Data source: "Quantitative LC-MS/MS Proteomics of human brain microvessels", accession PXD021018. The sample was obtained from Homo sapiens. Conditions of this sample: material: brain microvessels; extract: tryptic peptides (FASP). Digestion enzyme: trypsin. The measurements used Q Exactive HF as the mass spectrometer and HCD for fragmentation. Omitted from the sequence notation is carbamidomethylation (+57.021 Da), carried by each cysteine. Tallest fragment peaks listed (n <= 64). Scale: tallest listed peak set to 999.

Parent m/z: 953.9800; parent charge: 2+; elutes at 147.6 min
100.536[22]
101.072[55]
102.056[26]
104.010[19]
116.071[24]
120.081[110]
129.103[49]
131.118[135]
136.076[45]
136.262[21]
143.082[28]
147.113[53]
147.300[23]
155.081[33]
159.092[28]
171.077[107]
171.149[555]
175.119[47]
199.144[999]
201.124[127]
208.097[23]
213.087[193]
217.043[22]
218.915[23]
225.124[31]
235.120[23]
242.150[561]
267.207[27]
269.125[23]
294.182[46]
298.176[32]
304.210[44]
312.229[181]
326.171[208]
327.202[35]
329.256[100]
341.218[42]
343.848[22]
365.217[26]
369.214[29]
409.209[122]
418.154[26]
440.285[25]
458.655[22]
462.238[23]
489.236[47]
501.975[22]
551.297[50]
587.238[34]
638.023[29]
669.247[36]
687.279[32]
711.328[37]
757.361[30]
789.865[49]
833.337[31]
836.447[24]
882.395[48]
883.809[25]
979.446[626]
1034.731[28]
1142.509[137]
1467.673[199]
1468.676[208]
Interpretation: VVIQPDIYPGNCWAFK (0.99)
Calculated mass: 1905.9447 Da
Error: +0.4 ppm
Matched intensity: 75%
Bond coverage: 11 of 15
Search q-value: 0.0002
Source protein: SUN domain-containing protein 1 (SUN1, O94901)
Location: 657-672
Species: Homo sapiens
Fragment matches:
100.536[22] unassigned
101.072[55] imm(Q)
102.056[26] unassigned
104.010[19] unassigned
116.071[24] unassigned
120.081[110] imm(F)
129.103[49] y1-H2O
131.118[135] unassigned
136.076[45] imm(Y)
136.262[21] unassigned
143.082[28] unassigned
147.113[53] y1
147.300[23] unassigned
155.081[33] internal PG
159.092[28] imm(W)
171.077[107] unassigned
171.149[555] a2
175.119[47] unassigned
199.144[999] b2
201.124[127] unassigned
208.097[23] unassigned
213.087[193] internal PD
217.043[22] unassigned
218.915[23] unassigned
225.124[31] unassigned
235.120[23] unassigned
242.150[561] internal IQ
267.207[27] unassigned
269.125[23] internal PGN
294.182[46] y2
298.176[32] unassigned
304.210[44] unassigned
312.229[181] b3
326.171[208] internal PDI
327.202[35] unassigned
329.256[100] unassigned
341.218[42] internal VIQ
343.848[22] unassigned
365.217[26] y3
369.214[29] unassigned
409.209[122] unassigned
418.154[26] internal CWA
440.285[25] b4
458.655[22] unassigned
462.238[23] unassigned
489.236[47] internal PDIY
501.975[22] unassigned
551.297[50] y4
587.238[34] unassigned
638.023[29] unassigned
669.247[36] unassigned
687.279[32] unassigned
711.328[37] y5
757.361[30] unassigned
789.865[49] unassigned
833.337[31] unassigned
836.447[24] unassigned
882.395[48] y7
883.809[25] unassigned
979.446[626] y8
1034.731[28] unassigned
1142.509[137] y9
1467.673[199] y12
1468.676[208] y12+i